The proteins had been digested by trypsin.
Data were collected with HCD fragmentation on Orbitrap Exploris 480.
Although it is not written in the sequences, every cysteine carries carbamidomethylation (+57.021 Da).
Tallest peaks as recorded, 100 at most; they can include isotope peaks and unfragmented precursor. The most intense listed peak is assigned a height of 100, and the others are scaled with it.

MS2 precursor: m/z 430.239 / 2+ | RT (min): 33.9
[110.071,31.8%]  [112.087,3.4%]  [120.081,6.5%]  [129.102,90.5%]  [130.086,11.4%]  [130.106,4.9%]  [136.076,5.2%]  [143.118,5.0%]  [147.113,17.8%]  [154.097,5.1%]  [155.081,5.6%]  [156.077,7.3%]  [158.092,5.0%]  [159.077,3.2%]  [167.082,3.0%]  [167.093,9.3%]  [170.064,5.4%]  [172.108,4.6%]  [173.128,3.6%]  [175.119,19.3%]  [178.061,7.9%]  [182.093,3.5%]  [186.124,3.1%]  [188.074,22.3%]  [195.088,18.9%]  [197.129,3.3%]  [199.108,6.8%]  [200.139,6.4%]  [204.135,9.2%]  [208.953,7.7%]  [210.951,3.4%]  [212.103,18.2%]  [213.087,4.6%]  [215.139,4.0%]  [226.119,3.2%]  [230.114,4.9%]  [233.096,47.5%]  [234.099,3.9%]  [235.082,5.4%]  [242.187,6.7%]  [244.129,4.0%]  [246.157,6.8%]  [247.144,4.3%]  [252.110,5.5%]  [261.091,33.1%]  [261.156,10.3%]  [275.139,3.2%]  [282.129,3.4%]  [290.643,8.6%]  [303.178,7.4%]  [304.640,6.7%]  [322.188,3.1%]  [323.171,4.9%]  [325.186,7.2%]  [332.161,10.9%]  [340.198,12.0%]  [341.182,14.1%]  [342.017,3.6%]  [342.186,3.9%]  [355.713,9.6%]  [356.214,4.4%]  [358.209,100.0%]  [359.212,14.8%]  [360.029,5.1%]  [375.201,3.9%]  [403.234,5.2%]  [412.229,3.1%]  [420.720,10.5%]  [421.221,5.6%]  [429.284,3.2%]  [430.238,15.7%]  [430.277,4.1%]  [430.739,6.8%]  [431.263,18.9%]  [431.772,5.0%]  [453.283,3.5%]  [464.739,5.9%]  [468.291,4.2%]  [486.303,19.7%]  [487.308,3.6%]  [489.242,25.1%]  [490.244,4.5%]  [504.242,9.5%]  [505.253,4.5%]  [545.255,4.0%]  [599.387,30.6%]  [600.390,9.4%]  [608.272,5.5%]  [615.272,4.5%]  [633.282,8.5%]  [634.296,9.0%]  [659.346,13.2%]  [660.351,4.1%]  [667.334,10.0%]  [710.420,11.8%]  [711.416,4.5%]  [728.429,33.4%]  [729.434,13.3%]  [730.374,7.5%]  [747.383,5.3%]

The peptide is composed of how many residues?
Its length is 7 residues.

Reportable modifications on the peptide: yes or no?
No, there is none to report.

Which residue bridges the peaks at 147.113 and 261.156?
The step is 114.043; asparagine (N) has residue mass 114.043 and matches it.

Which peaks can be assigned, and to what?
y_1-H2O 129.10
y_1-NH3 130.09
y_1-H2O isotope 130.11
y_1 147.11
a_2 233.10
a_2 isotope 234.10
y_2-NH3 244.13
b_2 261.09
y_2 261.16
y_3-H2O 340.20
y_3-NH3 341.18
y_3-NH3 isotope 342.19
y_6-H2O++ 355.71
y_6-H2O++ isotope 356.21
y_3 358.21
y_3 isotope 359.21
prec++ 430.24
prec++ isotope 430.74
internal LKPN 453.28
y_4-H2O 468.29
y_4 486.30
y_4 isotope 487.31
y_5 599.39
y_5 isotope 600.39
y_6-H2O 710.42
y_6 728.43
y_6 isotope 729.43

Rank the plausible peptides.
MELKPNK (prob. 0.99)

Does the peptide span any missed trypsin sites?
None present.

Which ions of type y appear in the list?
y1, y2, y3, y4, y5 and y6.

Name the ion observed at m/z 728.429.
The signal at m/z 728.429 corresponds to y_6, namely the last 6 residues (ELKPNK), charge 1+.